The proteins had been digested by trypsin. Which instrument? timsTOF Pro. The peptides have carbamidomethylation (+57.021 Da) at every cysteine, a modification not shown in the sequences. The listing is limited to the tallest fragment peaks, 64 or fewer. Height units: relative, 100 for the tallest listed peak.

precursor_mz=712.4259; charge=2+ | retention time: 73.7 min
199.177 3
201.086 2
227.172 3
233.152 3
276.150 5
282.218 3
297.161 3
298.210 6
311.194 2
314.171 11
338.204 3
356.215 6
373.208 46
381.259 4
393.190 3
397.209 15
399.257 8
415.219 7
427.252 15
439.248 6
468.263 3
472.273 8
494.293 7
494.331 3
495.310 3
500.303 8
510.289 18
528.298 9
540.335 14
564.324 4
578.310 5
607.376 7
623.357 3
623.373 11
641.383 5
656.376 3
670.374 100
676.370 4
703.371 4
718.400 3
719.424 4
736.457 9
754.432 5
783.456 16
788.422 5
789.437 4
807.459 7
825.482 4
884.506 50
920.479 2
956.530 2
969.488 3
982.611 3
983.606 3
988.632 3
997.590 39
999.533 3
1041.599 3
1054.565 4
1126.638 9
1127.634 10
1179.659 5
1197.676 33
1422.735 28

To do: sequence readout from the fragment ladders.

The precursor ion at m/z 712.4259 carries charge 2+, so its neutral mass is 1422.837 Da.

From a start of water plus a proton (19.018), the y ions read from the C-terminal end:
y2 276.150: +257.132 = possibly A + W, or E + K, or R + T (order not shown)
y3 373.208: +97.058 = P
y4 472.273: +99.065 = V
y6 670.374: +198.101 = possibly P + T (order not shown)
y7 783.456: +113.082 = L/I
y8 884.506: +101.050 = T
y9 997.590: +113.084 = L/I
y10 1126.638: +129.048 = E
y11 1197.676: +71.038 = A
From the last y ion to the whole peptide (MH+): 226.17 = a mass that would fit L/I + L/I

For the b series, read from the N-terminus and start from a proton (1.007):
b2 227.172: +226.165 = a mass that would fit L/I + L/I
b3 298.210: +71.038 = A
b4 427.252: +129.042 = E
b5 540.335: +113.083 = L/I
b6 641.383: +101.048 = T

From these steps alone: (226.165 Da)AELTL(198.101 Da)VP(257.132 Da). Leu and Ile weigh the same, so both are written L.

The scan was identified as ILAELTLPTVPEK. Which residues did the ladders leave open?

- IL: calculated 226.168, observed 226.165
- PT: calculated 198.100, observed 198.101
- EK: calculated 257.138, observed 257.132
The peptide's calculated mass is 1422.833 Da.

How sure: near certain
Identified fragments:
276.150,y2
373.208,y3
472.273,y4
670.374,y6
783.456,y7
884.506,y8
997.590,y9
1126.638,y10
1197.676,y11
227.172,b2
298.210,b3
427.252,b4
540.335,b5
641.383,b6
1179.659,y11-H2O
623.373,b6-H2O
736.457,b7-H2O
199.177,a2
399.257,a4
201.086,int. AE
314.171,int. LAE
415.219,int. AELT
1127.634,y10 iso1